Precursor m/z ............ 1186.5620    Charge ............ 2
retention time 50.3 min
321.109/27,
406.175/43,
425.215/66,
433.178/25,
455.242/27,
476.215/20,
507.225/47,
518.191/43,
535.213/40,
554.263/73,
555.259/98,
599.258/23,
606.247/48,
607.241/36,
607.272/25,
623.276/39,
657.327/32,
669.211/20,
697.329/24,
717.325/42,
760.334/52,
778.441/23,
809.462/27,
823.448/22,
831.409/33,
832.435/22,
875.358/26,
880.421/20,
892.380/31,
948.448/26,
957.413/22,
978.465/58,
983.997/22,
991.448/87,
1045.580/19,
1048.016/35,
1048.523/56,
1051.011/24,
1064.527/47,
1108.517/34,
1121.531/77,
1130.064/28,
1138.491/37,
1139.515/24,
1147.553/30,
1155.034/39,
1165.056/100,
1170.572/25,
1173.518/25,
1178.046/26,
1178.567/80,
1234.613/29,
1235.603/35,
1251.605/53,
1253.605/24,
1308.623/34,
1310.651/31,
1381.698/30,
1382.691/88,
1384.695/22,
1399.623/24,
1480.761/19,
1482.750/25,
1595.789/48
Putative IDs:
* NYQEAK[Carbamyl]DVFLGSFLYEYSR (prob. 80%)
Measured neutral mass: 2371.109 Da
Peaks accounted for: 425.215 is y3 | 554.263 is y4 | 717.325 is y5 | 1121.531 is y9 | 1234.613 is y10 | 1381.698 is y11 | 1480.761 is y12 | 1595.789 is y13 | 983.997 is y16^2 | 1048.016 is y17^2 | 406.175 is b3 | 535.213 is b4 | 606.247 is b5 | 892.380 is b7 | 991.448 is b8 | 1251.605 is b10 | 1308.623 is b11 | 518.191 is b4-NH3 | 760.334 is b6-NH3 | 875.358 is b7-NH3 | 507.225 is a4 | 1178.046 is p-NH3^2 | 1048.523 is y17^2 isotope

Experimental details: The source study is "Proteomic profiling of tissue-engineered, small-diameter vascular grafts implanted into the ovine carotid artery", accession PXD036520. The origin of the sample is Ovis aries. Protease for the digest: trypsin. Note that the instrument was timsTOF Pro.